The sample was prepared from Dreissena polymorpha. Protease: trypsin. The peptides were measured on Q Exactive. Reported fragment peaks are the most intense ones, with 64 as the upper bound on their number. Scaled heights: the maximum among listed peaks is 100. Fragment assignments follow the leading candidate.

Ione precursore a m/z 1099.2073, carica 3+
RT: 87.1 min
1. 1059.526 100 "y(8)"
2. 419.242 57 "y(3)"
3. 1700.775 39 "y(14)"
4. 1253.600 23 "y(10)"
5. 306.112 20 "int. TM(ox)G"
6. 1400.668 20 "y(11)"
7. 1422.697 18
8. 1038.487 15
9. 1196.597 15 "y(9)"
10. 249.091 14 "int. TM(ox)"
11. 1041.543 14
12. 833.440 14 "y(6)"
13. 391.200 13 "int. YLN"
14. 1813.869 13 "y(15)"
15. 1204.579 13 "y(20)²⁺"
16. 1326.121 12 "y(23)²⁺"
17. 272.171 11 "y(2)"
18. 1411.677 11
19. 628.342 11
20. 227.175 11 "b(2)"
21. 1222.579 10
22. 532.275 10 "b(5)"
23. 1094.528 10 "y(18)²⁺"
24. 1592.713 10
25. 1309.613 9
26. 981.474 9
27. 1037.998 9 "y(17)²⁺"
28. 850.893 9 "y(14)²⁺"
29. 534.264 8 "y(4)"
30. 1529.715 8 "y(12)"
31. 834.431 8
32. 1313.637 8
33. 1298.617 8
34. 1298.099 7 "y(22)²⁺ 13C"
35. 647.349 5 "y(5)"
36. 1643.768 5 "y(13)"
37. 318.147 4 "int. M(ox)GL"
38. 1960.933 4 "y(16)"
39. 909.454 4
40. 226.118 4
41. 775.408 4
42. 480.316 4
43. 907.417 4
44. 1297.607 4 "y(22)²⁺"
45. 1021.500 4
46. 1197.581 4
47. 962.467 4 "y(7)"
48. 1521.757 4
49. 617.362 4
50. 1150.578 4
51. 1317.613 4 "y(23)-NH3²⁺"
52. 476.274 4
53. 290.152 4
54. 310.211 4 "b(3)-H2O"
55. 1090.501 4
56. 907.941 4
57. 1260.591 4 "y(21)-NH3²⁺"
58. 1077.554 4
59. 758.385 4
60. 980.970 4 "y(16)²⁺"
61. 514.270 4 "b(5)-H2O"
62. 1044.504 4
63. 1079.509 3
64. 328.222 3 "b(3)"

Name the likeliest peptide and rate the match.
{"LITM(ox)GLGGEGYLNFIGNEFGHPEWLDFPR": "90%"}